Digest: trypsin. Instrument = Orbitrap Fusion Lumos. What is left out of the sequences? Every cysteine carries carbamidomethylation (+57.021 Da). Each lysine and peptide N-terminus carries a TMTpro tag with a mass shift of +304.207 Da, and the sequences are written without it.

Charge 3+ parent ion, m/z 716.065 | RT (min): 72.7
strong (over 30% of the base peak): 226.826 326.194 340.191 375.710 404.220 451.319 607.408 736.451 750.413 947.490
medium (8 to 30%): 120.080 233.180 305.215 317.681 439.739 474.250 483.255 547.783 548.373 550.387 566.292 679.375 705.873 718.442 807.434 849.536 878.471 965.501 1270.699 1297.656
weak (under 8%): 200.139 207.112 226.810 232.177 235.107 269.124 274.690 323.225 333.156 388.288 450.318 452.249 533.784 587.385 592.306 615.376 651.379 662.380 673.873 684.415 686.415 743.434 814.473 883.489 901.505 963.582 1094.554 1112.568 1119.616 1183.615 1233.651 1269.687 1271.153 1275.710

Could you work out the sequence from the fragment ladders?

With m/z 716.065 and charge 3+, the precursor has a neutral mass of 2145.173 Da.

y series, read from the C-terminus, starting from water plus a proton (19.018):
y1 451.319: +432.301 = K(+304.21)
y2 550.387: +99.068 = V
y3 607.408: +57.021 = G
y4 736.451: +129.043 = E
y5 849.536: +113.085 = L/I
y6 963.582: +114.046 = N
Remainder from the last y ion to MH+: 1182.60 = an unresolved gap

In the b series, reading runs from the N-terminus and begins at a proton (1.007):
b1 452.249: +451.242 = M(+15.99) with the terminal +304.21
b2 566.292: +114.043 = N
b3 679.375: +113.083 = L/I
b4 750.413: +71.038 = A
b5 807.434: +57.021 = G
b6 878.471: +71.037 = A
b7 965.501: +87.030 = S
b8 1112.568: +147.067 = F
b9 1183.615: +71.047 = A
b10 1297.656: +114.041 = N

M(+15.99)NIAGASFANIEGVK is the matched peptide, and its calculated mass is 2145.175 Da. Caveat: nothing in these steps tells L from I.

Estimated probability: 99%
Assigned peaks:
mz,ion
451.32,y1
607.41,y3
736.45,y4
947.49,b7-H2O
750.41,b4
878.47,b6
965.50,b7
120.08,imm. F
679.38,b3
550.39,y2
807.43,b5
566.29,b2
718.44,y4-H2O
305.22,whole tag
849.54,y5
1297.66,b10
686.42,b4-CH4SO
1183.62,b9
452.25,b1
963.58,y6
814.47,b6-CH4SO
901.51,b7-CH4SO
743.43,b5-CH4SO
651.38,a3
235.11,internal SF
1112.57,b8
1233.65,b10-CH4SO
1094.55,b8-H2O
333.16,internal FAN
1119.62,b9-CH4SO
615.38,b3-CH4SO
207.11,internal SF-CO